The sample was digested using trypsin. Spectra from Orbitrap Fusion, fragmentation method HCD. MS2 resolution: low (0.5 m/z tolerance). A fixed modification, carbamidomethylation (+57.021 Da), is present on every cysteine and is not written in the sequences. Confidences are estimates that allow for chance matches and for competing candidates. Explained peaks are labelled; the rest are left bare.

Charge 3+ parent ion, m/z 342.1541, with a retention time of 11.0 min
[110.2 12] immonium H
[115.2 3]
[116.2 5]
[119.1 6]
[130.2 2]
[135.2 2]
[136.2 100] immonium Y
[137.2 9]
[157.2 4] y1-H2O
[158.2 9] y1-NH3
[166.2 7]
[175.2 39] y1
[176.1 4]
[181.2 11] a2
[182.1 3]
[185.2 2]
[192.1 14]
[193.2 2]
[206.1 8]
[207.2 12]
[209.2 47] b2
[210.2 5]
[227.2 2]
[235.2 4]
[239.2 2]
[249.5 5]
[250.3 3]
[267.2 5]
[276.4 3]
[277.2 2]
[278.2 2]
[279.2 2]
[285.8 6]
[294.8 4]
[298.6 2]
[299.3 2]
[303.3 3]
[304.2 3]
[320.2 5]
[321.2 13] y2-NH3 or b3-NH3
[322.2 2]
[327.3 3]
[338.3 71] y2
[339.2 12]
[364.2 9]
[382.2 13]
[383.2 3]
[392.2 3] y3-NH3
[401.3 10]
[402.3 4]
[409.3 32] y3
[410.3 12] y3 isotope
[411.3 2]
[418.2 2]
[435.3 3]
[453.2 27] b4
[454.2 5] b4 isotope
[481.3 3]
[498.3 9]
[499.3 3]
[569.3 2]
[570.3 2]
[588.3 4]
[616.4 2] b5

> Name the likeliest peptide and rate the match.
AHEDYAYR
Chance of being right: 0.98

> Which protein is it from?
Sarcosine dehydrogenase, mitochondrial (SARDH, Q9UL12), residues 532 to 539.

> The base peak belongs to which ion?
Ion: immonium Y. m/z: 136.2. Corresponds to the immonium ion of tyrosine.